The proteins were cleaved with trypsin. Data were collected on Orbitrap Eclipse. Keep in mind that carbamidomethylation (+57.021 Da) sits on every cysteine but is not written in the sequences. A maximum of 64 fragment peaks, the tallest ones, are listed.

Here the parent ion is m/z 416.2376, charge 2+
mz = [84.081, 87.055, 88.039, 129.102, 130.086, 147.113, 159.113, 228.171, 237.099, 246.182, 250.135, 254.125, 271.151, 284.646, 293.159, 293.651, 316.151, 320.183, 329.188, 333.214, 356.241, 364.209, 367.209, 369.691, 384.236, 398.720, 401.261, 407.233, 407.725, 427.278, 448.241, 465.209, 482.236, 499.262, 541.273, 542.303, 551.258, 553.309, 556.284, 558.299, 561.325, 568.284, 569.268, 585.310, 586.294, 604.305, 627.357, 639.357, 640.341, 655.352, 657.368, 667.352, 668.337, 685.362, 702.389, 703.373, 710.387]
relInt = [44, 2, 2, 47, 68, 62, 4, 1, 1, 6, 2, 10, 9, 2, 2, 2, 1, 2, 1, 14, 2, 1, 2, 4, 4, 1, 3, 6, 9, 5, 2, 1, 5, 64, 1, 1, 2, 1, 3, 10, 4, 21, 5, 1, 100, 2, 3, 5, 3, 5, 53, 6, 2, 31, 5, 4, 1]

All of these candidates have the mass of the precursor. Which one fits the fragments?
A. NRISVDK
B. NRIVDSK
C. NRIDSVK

Candidate C.

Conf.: firm
Identified fragments: imm K-NH3 (84.08), a1 (87.06), imm D (88.04), y1-H2O (129.10), y1-NH3 (130.09), y1 (147.11), y2-H2O (228.17), y2 (246.18), b4++ (250.14), b2-NH3 (254.13), b2 (271.15), b5-H2O++ (284.65), b5++ (293.65), int. IDS (316.15), y3 (333.21), a3 (356.24), b3-NH3 (367.21), b3 (384.24), precursor-H2O++ (407.23), precursor-NH3++ (407.73), y4 (448.24), b4-NH3 (482.24), b4 (499.26), a5 (558.30), y5 (561.33), b5-H2O (568.28), b5-NH3 (569.27), b5 (586.29), a6 (657.37), b6-H2O (667.35), b6-NH3 (668.34), b6 (685.36)